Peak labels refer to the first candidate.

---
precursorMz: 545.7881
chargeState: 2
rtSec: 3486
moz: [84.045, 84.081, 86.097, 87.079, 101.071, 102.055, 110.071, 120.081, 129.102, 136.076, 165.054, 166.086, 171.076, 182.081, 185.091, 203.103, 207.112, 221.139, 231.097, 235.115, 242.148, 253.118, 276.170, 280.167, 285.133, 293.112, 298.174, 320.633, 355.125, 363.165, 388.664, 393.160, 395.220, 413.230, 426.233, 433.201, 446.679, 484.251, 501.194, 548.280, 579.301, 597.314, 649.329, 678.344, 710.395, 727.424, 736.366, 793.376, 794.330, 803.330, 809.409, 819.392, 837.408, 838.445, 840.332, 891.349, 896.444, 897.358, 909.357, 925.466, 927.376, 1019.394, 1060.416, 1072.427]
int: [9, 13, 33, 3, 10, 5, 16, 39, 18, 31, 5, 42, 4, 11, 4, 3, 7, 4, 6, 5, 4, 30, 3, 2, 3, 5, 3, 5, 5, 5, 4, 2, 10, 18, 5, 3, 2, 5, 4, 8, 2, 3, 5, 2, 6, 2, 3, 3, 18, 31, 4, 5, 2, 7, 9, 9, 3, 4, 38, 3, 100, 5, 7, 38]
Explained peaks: y1 at 166.086 | immonium F at 120.081 | immonium L/I at 86.097 | y2 at 253.118 | b3 at 413.230 | immonium H at 110.071 | immonium K-NH3 at 84.081 | b3-H2O at 395.220 | immonium Q at 101.071 | immonium Q-NH3 at 84.045 | b6 at 710.395 | internal PSIQ at 426.233 | y3-H2O at 363.165 | internal PSI at 298.174 | b2 at 276.170 | b5 at 597.314 | b5-H2O at 579.301 | y6 at 678.344 | internal PSI-H2O at 280.167
Peptide: KFHPSIQSF
Match confidence: confident, 99%
Alternative assignments: none found
Elemental formula: C52H75N13O13 | Mass error: +0.8 ppm | Cleavages seen: 6 of 8 | From protein: Mitochondrial ubiquitin ligase activator of NFKB 1 (MUL1, Q969V5) | Species: Homo sapiens

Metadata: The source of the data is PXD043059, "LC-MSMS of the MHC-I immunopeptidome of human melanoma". The origin of the sample is Homo sapiens. The sample: extract: MHC class I immunoprecipitated peptides. Enzyme: none (no digestion step). Analysis was carried out on orbitrap.